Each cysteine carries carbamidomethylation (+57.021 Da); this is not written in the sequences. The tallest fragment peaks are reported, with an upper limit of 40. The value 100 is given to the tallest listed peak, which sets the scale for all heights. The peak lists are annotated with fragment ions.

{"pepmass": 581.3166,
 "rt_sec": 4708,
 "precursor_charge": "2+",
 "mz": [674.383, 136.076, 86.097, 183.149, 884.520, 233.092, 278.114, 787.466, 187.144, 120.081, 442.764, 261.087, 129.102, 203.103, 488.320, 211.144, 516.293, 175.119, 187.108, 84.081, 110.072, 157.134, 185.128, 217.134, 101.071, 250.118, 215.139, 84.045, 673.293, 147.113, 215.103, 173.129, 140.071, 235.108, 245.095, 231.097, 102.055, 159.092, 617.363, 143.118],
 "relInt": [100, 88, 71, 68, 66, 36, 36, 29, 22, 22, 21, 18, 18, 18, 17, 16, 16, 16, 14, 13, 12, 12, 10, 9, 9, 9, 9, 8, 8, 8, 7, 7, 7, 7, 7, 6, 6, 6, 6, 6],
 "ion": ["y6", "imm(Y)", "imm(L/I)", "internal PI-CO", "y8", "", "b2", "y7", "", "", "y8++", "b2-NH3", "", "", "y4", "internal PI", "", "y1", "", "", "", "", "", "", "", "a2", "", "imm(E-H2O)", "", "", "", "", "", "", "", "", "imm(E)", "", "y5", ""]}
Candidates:
#1 YNPIGESILR 99%
Modified residues: none; Calculated monoisotopic mass: 1160.6190 Da; Matched intensity: 67%; Cleavages seen: 6 of 9; Measured neutral mass: 1160.619 Da; Stretches of unproven order: Y1-N2, S7-L9

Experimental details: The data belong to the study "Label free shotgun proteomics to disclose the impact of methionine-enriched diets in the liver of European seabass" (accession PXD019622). Taxon: Dicentrarchus labrax. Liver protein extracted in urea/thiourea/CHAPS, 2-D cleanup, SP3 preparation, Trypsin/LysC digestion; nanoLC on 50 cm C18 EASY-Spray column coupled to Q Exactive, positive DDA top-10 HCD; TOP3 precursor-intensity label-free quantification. Sample conditions: material: liver; time: 85 days of feeding. The protease used was trypsin. MS used: Q Exactive.